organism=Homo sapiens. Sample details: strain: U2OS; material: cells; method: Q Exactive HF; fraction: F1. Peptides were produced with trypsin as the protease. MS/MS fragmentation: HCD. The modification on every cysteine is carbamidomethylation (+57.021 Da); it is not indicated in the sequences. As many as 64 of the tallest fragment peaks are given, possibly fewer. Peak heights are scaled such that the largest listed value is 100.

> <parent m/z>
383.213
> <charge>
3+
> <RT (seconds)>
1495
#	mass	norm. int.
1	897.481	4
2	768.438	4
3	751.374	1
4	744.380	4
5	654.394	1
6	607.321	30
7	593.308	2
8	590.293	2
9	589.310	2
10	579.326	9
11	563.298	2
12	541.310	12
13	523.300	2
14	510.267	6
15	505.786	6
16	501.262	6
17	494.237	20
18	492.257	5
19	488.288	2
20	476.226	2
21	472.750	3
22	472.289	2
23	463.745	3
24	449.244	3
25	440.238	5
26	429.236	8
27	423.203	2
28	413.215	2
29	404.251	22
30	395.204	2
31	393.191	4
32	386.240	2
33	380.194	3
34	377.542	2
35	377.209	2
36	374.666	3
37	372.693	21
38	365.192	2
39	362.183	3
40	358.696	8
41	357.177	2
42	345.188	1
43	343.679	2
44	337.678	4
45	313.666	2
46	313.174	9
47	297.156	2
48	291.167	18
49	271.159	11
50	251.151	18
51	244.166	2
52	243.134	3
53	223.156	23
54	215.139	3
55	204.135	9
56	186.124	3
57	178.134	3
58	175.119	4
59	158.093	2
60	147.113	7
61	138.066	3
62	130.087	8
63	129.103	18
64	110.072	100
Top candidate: HIENIHLSGK
P(correct): 99%
Modified residues: none
Molecular formula: C50H82N16O15
Bonds covered: 9 of 9
Source protein: Zinc finger protein 462 (ZNF462, Q96JM2)
Taxon: Homo sapiens
Neutral mass: 1146.617 Da
Stretches of unproven order: none
Ion assignments: 110.072 = imm. H | 129.103 = y1-H2O+ | 130.087 = y1-NH3+ | 147.113 = y1+ | 186.124 = y2-H2O+ | 204.135 = y2+ | 215.139 = IE-CO internal | 223.156 = a2+ | 243.134 = IE internal | 251.151 = b2+ | 271.159 = y5++ | 291.167 = y3+ | 357.177 = IEN internal | 362.183 = b3-H2O+ | 365.192 = NIH internal | 372.693 = b6++ | 377.209 = p-H2O+++ | 377.542 = p-H2O+++ isotope | 380.194 = b3+ | 386.240 = y4-H2O+ | 395.204 = HLSG internal | 404.251 = y4+ | 429.236 = b7++ | 440.238 = y8-H2O++ | 449.244 = y8++ | 463.745 = b8-H2O++ | 472.750 = b8++ | 476.226 = b4-H2O+ | 492.257 = b9-H2O++ | 494.237 = b4+ | 501.262 = b9++ | 505.786 = y9++ | 523.300 = y5-H2O+ | 541.310 = y5+ | 579.326 = a5+ | 589.310 = b5-H2O+ | 590.293 = b5-NH3+ | 607.321 = b5+ | 654.394 = y6+ | 744.380 = b6+ | 768.438 = y7+ | 897.481 = y8+